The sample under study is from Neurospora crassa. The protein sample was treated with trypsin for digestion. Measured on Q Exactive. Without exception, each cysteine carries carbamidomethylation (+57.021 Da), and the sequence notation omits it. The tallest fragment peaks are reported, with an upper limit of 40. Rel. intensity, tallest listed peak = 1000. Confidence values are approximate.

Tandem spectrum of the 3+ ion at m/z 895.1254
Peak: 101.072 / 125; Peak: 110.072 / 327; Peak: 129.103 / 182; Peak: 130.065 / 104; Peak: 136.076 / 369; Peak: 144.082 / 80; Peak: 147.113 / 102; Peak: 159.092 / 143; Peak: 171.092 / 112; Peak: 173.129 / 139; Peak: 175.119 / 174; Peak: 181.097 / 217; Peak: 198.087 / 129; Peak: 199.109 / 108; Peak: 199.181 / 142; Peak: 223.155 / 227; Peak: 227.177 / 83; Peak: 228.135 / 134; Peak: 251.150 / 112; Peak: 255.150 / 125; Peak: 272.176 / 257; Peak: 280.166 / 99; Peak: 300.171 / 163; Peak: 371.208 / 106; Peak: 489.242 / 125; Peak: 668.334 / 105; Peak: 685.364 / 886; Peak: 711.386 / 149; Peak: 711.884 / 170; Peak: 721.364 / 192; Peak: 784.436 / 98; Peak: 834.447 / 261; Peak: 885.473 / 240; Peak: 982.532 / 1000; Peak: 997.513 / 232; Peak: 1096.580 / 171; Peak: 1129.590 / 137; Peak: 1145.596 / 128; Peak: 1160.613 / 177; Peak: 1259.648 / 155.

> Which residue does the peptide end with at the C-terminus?
Arginine (R)

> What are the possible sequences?
LLNDHQIYVQSINYPTVPVGQER, fairly high, 90%

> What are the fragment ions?
101.072 [immonium Q]; 110.072 [immonium H]; 136.076 [immonium Y]; 175.119 [y1]; 181.097 [PT-H2O internal]; 199.109 [PT internal]; 199.181 [a2]; 227.177 [b2]; 228.135 [LN internal]; 489.242 [y4]; 668.334 [y6-NH3]; 685.364 [y6]; 721.364 [b6]; 784.436 [y7]; 834.447 [b7]; 885.473 [y8]; 982.532 [y9]; 997.513 [b8]; 1096.580 [b9]; 1145.596 [y10]; 1259.648 [y11]

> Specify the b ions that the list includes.
b2, b6, b7, b8 and b9.